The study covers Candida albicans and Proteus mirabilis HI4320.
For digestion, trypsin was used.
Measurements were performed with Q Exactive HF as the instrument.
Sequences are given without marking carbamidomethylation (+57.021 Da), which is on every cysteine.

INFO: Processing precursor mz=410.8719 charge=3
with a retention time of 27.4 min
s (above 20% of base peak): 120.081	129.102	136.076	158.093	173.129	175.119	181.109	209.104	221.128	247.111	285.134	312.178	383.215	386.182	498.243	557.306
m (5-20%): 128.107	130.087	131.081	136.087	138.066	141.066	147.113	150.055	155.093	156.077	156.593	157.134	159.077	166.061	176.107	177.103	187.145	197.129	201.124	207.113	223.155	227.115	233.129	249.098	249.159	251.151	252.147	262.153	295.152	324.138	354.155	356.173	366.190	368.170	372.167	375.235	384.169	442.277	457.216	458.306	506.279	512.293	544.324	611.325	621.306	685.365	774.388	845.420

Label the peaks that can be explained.
175.119 (y1); 312.178 (y2); 156.593 (y2²⁺); 383.215 (y3); 498.243 (y4); 611.325 (y5); 774.388 (y6); 845.420 (y7); 386.182 (b3); 457.216 (b4); 158.093 (y1-NH3); 295.152 (y2-NH3); 366.190 (y3-NH3); 368.170 (b3-H2O); 221.128 (a2); 181.109 (internal-HA-CO); 209.104 (internal-HA); 285.134 (internal-FH); 356.173 (internal-FHA); 372.167 (internal-HAY); 120.081 (F immonium); 136.076 (Y immonium)

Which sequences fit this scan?
TFHAYLDAHR
Match probability: 99%

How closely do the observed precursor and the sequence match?
The computed m/z is 410.8720; the error is therefore -0.2 ppm.

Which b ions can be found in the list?
b3 and b4.

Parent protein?
Glycerol-3-phosphate acyltransferase (plsB, B4EYR5, Proteus mirabilis), residues 106 to 115.